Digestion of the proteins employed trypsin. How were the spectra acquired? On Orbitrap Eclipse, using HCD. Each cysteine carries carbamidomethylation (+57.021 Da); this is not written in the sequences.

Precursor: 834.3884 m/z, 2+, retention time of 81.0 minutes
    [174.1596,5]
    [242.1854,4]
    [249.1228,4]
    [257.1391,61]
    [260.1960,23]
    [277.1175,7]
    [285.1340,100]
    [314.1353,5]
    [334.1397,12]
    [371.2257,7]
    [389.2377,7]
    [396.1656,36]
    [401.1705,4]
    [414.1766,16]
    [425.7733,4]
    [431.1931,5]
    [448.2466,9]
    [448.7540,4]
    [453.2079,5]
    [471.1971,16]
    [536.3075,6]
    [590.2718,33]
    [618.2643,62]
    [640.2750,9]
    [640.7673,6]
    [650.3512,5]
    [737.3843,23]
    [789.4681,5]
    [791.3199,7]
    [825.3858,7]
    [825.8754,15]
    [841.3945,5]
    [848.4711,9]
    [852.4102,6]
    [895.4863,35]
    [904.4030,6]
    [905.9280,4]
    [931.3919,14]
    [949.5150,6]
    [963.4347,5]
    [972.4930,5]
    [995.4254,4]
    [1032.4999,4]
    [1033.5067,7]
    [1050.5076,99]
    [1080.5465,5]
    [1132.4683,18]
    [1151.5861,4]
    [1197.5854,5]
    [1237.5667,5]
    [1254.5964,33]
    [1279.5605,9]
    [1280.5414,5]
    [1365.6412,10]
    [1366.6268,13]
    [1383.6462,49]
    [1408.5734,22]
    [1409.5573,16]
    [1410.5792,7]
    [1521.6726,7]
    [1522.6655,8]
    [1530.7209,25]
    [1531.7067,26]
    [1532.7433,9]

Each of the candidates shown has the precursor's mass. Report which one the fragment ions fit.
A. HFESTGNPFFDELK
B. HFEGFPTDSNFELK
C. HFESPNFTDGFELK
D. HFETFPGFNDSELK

Answer: B

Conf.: 99%
Peak identities: 260.1960 -> y(2) | 389.2377 -> y(3) | 536.3075 -> y(4) | 650.3512 -> y(5) | 737.3843 -> y(6) | 852.4102 -> y(7) | 1050.5076 -> y(9) | 1197.5854 -> y(10) | 1254.5964 -> y(11) | 1383.6462 -> y(12) | 1530.7209 -> y(13) | 285.1340 -> b(2) | 414.1766 -> b(3) | 471.1971 -> b(4) | 618.2643 -> b(5) | 931.3919 -> b(8) | 1132.4683 -> b(10) | 640.2750 -> b(11)²⁺ | 1408.5734 -> b(12) | 1521.6726 -> b(13) | 242.1854 -> y(2)-H2O | 371.2257 -> y(3)-H2O | 1032.4999 -> y(9)-H2O | 1237.5667 -> y(11)-NH3 | 1365.6412 -> y(12)-H2O | 1366.6268 -> y(12)-NH3 | 396.1656 -> b(3)-H2O | 257.1391 -> a(2) | 590.2718 -> a(5) | 825.3858 -> precursor-H2O²⁺ | 825.8754 -> precursor-NH3²⁺ | 249.1228 -> int(FE-CO) | 277.1175 -> int(FE) | 314.1353 -> int(PTD) | 334.1397 -> int(FEG) | 431.1931 -> int(EGFP) | 1522.6655 -> b(13) 13C